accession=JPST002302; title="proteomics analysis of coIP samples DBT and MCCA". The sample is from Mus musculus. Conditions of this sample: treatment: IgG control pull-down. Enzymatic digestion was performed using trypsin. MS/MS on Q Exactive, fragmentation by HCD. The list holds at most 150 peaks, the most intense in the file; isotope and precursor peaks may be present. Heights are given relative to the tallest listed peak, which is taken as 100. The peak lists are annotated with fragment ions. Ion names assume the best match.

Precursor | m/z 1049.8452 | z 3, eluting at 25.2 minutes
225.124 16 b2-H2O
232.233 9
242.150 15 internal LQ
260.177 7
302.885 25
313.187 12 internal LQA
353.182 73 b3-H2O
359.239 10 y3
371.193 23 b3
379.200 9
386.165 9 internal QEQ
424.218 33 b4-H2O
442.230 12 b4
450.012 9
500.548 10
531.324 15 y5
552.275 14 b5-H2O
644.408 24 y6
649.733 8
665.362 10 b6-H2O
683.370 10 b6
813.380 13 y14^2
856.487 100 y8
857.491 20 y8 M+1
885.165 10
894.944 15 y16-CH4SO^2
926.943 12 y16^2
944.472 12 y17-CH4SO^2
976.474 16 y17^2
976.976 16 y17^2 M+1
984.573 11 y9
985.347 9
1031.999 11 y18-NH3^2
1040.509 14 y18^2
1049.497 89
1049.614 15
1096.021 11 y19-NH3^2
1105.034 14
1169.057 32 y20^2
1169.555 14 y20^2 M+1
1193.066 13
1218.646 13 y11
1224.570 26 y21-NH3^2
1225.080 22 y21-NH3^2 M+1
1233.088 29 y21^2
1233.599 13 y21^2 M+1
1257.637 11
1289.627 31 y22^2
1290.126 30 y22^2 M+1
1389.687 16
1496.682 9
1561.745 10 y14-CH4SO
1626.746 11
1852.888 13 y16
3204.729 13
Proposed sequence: ELQAQLQEQQVQVEM[Dioxidation]DM[Oxidation]SKPDLTAALR
P(correct): 90%
Formula: C130H219N37O49S2
Calculated monoisotopic mass: 3146.5224 Da
Precursor mass error: -2.7 ppm
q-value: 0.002
Protein: Desmin (Des, P31001)
Observed mass: 3146.514 Da